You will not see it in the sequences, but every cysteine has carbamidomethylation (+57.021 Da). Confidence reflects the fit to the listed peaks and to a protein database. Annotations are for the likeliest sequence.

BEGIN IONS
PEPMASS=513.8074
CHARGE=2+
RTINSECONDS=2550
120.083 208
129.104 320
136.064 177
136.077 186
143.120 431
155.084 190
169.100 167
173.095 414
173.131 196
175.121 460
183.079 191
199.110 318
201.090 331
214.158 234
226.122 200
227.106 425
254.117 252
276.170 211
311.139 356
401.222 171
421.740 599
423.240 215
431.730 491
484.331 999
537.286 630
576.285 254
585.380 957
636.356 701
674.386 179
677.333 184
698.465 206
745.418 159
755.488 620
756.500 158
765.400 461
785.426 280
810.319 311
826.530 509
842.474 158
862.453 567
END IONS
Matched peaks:
175.12	y_1
484.33	y_4
585.38	y_5
698.47	y_6
755.49	y_7
826.53	y_8
201.09	b_2
183.08	b_2-18
254.12	b_3-18
311.14	b_4-18
173.10	a_2
Hits: {"EAAGLTPVIR": "99%"}
Molecular formula: C45H79N13O14
Calculated monoisotopic mass: 1025.5869 Da
Mass error: +12.9 ppm
Intensity explained: 38%
Bonds covered: 6 of 9
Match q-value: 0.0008
Protein: Glutamate--tRNA ligase (gltX, A0AAW9K4M5)
Protein positions: 147-156
Precursor neutral mass: 1025.600 Da
Residues the ladder does not order: E1-A2, P7-I9
Likely interfering peptide: NKDFATPEVNFTR/3 at m/z 513.60, with y_2 276.17, y_3 423.24, y_4 537.29, b_5 576.29, y_5 636.36, b_6 677.33, y_6 765.40, y_7 862.45

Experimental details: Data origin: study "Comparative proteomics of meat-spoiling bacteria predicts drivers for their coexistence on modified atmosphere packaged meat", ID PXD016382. Recorded for this sample: material: bacterial cells; medium: meat simulation medium; time: exponential growth phase. Proteolysis was carried out with trypsin. Mass spectrometer Q Exactive HF-X, fragmentation HCD.